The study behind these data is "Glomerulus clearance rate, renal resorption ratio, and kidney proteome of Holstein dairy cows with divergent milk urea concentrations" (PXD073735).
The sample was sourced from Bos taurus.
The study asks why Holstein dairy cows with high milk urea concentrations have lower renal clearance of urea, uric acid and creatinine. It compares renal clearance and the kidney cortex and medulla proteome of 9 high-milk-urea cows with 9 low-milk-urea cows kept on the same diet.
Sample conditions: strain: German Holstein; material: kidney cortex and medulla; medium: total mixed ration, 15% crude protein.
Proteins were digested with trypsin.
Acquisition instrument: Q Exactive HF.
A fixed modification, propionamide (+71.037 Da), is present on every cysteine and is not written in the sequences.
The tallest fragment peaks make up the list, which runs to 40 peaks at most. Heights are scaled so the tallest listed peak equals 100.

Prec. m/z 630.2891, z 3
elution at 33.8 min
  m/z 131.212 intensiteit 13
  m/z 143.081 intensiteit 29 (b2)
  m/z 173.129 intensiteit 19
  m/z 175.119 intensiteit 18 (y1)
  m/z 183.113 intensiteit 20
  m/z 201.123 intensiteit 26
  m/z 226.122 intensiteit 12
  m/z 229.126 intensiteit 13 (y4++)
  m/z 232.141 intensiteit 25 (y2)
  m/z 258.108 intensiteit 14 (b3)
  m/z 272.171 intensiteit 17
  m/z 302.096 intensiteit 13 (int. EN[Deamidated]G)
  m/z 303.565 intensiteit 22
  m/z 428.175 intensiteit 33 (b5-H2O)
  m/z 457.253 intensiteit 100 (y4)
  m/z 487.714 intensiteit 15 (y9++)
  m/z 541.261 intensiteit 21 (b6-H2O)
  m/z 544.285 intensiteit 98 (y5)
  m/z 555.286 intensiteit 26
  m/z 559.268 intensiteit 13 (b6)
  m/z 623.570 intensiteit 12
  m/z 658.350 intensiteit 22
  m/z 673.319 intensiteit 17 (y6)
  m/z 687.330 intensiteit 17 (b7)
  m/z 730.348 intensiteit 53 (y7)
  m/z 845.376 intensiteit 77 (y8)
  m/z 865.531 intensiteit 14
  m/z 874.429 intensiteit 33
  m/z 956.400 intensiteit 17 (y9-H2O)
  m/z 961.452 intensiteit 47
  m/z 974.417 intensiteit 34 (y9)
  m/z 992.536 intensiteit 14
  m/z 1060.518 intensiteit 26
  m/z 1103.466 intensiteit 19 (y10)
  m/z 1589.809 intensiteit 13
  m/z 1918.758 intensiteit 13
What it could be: {"AADSTIQVEEN[Deamidated]GESPQGR": 0.99}
Chemical formula: C75H121N23O34
Calculated mass: 1887.8446 Da
Precursor error: +0.4 ppm
Bond coverage: 13 of 17
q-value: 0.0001
From protein: Uromodulin (UMOD, P48733)